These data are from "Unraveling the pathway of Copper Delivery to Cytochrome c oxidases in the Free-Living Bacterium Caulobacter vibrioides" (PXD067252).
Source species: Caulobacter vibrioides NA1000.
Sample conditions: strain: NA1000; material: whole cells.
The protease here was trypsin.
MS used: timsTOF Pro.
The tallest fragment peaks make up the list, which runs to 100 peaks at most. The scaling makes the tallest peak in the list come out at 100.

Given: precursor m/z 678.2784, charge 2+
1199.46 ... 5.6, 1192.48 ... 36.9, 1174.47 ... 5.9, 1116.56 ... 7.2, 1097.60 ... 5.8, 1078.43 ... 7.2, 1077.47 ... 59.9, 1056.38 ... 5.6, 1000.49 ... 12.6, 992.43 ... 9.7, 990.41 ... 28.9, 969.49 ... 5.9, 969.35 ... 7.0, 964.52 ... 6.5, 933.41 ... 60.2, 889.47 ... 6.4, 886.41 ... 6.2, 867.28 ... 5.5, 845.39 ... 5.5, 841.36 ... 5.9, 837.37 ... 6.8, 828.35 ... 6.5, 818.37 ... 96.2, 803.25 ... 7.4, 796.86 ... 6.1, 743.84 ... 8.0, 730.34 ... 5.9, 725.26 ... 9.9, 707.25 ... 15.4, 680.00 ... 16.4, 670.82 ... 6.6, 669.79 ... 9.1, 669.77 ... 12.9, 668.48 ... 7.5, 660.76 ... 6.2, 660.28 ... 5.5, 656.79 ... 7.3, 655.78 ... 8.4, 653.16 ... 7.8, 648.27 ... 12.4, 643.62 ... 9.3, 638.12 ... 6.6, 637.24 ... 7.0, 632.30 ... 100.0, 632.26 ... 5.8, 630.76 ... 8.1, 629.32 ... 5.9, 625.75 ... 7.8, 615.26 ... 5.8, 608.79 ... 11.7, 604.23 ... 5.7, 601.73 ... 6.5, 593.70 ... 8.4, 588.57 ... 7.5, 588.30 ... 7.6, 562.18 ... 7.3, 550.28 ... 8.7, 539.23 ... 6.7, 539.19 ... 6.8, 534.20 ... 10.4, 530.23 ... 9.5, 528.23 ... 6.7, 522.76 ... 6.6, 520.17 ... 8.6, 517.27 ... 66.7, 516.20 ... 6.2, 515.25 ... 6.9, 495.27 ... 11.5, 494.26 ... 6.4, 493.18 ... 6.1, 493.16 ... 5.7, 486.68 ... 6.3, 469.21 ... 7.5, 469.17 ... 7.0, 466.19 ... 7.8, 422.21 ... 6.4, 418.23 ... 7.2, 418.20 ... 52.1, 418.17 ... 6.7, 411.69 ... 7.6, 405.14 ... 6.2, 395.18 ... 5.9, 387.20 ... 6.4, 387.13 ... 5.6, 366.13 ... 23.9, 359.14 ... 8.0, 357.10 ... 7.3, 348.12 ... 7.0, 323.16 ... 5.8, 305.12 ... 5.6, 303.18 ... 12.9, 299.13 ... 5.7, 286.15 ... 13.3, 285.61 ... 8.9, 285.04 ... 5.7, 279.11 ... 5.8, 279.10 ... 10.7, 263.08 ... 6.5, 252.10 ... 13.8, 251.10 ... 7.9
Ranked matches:
1) YDSGDWDVDQR: 99%
Formula: C57H78N16O23 | Calculated mass: 1354.5426 Da | Share of listed intensity explained: 52% | Cleavages seen: 9 of 10 | From protein: DUF4159 domain-containing protein (CCNA_02916, A0A0H3CBS4) | Position in protein: 46-56 | Organism: Caulobacter vibrioides | Precursor neutral mass: 1354.542 Da
Annotation:
* 632.30 = y5+
* 818.37 = y6+
* 517.27 = y4+
* 933.41 = y7+
* 1077.47 = y9+
* 418.20 = y3+
* 1192.48 = y10+
* 990.41 = y8+
* 366.13 = b3+
* 286.15 = y2-NH3+
* 303.18 = y2+
* 669.77 = prec-NH3++
* 279.10 = b2+
* 530.23 = y9-H2O++
* 520.17 = b5-H2O+
* 251.10 = a2+
* 348.12 = b3-H2O+
* 539.23 = y9++
* 405.14 = b4-H2O+
* 1174.47 = y10-H2O+
* 615.26 = y5-NH3+